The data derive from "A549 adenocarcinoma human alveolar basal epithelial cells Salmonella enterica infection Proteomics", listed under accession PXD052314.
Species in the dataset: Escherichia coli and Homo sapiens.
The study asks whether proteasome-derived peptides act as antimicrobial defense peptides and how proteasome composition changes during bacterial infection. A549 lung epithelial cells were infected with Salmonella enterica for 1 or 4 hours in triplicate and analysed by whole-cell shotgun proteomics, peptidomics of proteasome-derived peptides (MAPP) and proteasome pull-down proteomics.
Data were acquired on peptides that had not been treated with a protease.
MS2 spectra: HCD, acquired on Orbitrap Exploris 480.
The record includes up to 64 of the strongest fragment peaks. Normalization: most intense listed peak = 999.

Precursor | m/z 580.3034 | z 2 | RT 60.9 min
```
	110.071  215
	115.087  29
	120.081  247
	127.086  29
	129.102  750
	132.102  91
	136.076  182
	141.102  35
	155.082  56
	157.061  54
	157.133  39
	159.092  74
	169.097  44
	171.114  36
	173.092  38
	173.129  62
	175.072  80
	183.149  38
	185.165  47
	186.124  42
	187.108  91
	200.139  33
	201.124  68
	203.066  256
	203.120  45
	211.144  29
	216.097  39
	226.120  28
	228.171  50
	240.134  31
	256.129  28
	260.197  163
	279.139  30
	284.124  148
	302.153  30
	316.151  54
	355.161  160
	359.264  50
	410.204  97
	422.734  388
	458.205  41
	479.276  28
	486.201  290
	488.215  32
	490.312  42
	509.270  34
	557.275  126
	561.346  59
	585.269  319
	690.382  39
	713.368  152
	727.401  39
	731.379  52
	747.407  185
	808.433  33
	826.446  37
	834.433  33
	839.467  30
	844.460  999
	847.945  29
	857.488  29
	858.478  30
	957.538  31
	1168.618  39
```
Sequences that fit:
* SDIPGEAMVKL	firm, 99%
Molecular formula: C50H86N12O17S | Intensity explained: 51% | Cleavages seen: 8 of 10 | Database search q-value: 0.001 | Source protein: Casein kinase II subunit beta (CSNK2B, P67870) | Protein positions: 125-135 | Organism: Homo sapiens | Precursor neutral mass: 1158.592 Da | Residues the ladder does not order: S1-D2, A7-M8
Matched peaks: y8+ (844.46) | y8++ (422.73) | int(PGEAMV) (585.27) | int(PGEAM) (486.20) | b2+ (203.07) | y7+ (747.41) | y2+ (260.20) | int(PGEA) (355.16) | int(PGE) (284.12) | y1+ (132.10) | a2+ (175.07) | y5+ (561.35) | b3+ (316.15) | y3+ (359.26) | y6+ (690.38) | y8-H2O+ (826.45) | y9+ (957.54) | int(AMV) (302.15) | y9++ (479.28)